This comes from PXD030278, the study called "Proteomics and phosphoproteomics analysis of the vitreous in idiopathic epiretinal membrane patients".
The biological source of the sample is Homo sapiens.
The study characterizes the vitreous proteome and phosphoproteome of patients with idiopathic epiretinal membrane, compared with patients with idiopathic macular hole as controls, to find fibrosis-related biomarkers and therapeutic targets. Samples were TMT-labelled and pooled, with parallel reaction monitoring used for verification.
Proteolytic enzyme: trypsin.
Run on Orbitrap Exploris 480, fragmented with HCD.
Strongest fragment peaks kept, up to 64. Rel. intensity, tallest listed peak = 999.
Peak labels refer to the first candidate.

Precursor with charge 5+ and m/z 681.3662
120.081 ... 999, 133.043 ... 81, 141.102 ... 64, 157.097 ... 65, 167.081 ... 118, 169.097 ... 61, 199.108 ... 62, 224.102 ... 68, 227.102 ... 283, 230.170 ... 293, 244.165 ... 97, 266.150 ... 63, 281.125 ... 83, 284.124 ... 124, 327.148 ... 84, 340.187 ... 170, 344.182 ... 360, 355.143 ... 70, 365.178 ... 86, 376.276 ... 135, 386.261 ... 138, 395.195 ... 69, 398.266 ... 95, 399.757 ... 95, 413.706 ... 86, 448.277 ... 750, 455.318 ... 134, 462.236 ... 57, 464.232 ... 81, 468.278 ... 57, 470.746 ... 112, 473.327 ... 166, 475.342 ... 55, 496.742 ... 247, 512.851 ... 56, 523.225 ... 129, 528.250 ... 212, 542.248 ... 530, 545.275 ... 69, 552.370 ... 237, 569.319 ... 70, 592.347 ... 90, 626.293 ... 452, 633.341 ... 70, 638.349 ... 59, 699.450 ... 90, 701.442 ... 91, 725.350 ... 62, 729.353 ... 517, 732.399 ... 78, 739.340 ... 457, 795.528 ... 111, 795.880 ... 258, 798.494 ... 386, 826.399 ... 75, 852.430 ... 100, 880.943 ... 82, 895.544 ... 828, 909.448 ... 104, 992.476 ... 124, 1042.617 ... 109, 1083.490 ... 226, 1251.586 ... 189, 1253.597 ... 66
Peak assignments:
m/z 376.276: y1
m/z 473.327: y2
m/z 701.442: y3
m/z 798.494: y4
m/z 399.757: y4^2
m/z 895.544: y5
m/z 448.277: y5^2
m/z 1042.617: y6
m/z 468.278: b2
m/z 569.319: b3
m/z 729.353: b4
m/z 365.178: b4^2
m/z 826.399: b5
m/z 413.706: b5^2
m/z 462.236: b6^2
m/z 1083.490: b7
m/z 542.248: b7^2
m/z 1251.586: b9
m/z 626.293: b9^2
m/z 739.340: b11^2
m/z 795.880: b12^2
m/z 852.430: b13^2
m/z 880.943: b14^2
m/z 909.448: b15^2
m/z 455.318: y2-H2O
m/z 992.476: b17-H2O^2
m/z 141.102: int PA-CO
m/z 169.097: int PA
m/z 199.108: int PE-CO
m/z 227.102: int PE
m/z 266.150: int PAP
m/z 340.187: int PEL
m/z 355.143: int C[+57.0215]PP
m/z 395.195: int PAPE
m/z 120.081: imm(F)
m/z 133.043: imm(C(cam))
m/z 230.170: tag ion
Best match: [+229.1629]-THTC[+57.0215]PPC[+57.0215]PAPELLGGPSVFLFPPK[+100.0160]PK[+229.1629]
Probability correct: 0.90
Other contenders: -
Chemical formula: C152[13C]8H246N34[15N]2O41S2
Monoisotopic mass: 3401.7922 Da
Mass error: +0.7 ppm
Explained intensity: 73%
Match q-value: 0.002
Precursor neutral mass: 3401.795 Da